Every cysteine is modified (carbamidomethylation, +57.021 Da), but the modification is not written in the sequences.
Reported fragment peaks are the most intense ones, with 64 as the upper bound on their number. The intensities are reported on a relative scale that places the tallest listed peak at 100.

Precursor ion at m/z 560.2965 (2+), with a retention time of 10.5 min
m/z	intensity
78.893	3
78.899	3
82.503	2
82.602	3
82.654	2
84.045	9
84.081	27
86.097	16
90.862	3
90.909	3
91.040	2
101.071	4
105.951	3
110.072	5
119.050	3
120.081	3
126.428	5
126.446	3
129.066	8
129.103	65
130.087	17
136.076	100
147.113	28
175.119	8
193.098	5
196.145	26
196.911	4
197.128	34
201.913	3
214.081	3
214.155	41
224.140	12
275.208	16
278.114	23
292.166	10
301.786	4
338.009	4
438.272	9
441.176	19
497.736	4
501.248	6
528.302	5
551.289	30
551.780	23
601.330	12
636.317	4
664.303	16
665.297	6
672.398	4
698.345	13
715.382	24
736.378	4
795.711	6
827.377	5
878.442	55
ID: QIYNYYKK (prob. 99%)
Mods: none
Bond coverage: 6 of 7
Protein match: Transaldolase (SMACR_05032, A0A8S9A325)
Order not fixed by the main ion series: Q1-I2
Annotated peaks: y1 147.113 | y2 275.208 | y3 438.272 | y4 601.330 | y5 715.382 | y6 878.442 | y1-H2O 129.103 | y1-NH3 130.087 | y5-NH3 698.345 | b2-H2O 224.140 | b4-H2O 501.248 | b5-NH3 665.297 | b6-H2O 827.377 | a1 101.071 | a2 214.155 | prec-H2O(2+) 551.289 | prec-NH3(2+) 551.780 | int(YN) 278.114 | int(YK) 292.166 | int(YNY) 441.176 | immonium Q-NH3 84.045 | immonium K-NH3 84.081 | immonium L/I 86.097 | immonium Y 136.076

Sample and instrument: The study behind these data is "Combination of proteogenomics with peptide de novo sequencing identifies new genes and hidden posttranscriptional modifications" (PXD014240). The sample analysed here came from Sordaria macrospora. Recorded for this sample: strain: R19027 (wild type); genotype: wild type; genome: PRJNA391581; material: mycelium; time: 7 days; medium: BMM liquid medium; method: trypsin digestion, pH 8. Digested with trypsin.